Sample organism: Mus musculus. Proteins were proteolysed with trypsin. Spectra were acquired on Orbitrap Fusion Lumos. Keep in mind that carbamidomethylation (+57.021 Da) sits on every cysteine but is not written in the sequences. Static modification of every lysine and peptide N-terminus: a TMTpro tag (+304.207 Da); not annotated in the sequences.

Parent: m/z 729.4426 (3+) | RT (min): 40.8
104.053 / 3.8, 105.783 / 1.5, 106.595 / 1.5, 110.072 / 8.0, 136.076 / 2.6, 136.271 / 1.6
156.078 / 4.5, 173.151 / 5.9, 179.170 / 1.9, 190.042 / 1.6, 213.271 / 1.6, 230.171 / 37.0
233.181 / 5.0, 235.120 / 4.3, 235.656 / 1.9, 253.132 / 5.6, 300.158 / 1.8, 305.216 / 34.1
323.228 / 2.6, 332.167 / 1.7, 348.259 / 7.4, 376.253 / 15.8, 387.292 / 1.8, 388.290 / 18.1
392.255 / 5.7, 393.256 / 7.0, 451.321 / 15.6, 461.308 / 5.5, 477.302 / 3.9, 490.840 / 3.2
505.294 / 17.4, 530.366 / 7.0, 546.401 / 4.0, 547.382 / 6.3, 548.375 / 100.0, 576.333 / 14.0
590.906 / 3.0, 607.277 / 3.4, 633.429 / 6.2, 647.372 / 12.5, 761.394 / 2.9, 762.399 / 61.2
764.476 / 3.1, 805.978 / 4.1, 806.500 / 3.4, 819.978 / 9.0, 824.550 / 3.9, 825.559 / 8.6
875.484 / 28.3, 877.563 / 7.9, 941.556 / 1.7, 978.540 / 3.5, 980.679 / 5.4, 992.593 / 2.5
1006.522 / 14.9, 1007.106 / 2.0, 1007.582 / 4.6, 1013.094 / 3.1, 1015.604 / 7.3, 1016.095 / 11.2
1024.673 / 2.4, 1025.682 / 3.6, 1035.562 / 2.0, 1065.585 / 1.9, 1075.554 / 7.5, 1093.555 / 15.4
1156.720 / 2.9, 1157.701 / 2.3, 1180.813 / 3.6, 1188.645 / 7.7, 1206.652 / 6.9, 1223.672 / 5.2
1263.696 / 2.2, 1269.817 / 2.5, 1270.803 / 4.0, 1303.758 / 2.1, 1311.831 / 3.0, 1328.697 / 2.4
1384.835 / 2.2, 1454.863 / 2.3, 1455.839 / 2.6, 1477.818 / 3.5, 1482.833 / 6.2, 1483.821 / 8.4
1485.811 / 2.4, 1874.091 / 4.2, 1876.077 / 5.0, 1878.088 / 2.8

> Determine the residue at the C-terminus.
Lysine [K].

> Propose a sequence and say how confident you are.
AEAADLMSLKPK (0.99)

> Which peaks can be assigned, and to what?
548.375 -> y2; 762.399 -> b5; 305.216 -> tag ion; 875.484 -> b6; 505.294 -> b2; 376.253 -> b1; 451.321 -> y1; 1093.555 -> b8; 1006.522 -> b7; 576.333 -> b3; 647.372 -> b4; 819.978 -> b10++; 1188.645 -> b9-H2O; 1075.554 -> b8-H2O; 348.259 -> a1; 530.366 -> y2-H2O; 1206.652 -> b9; 547.382 -> y4++; 633.429 -> internal SLK; 980.679 -> y3; 477.302 -> a2; 104.053 -> M immonium; 1180.813 -> y5; 490.840 -> y3++; 590.906 -> y5++; 1311.831 -> y6; 300.158 -> internal ADL; 332.167 -> internal LMS

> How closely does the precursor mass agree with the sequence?
+4.5 ppm, based on a calculated m/z of 729.4393.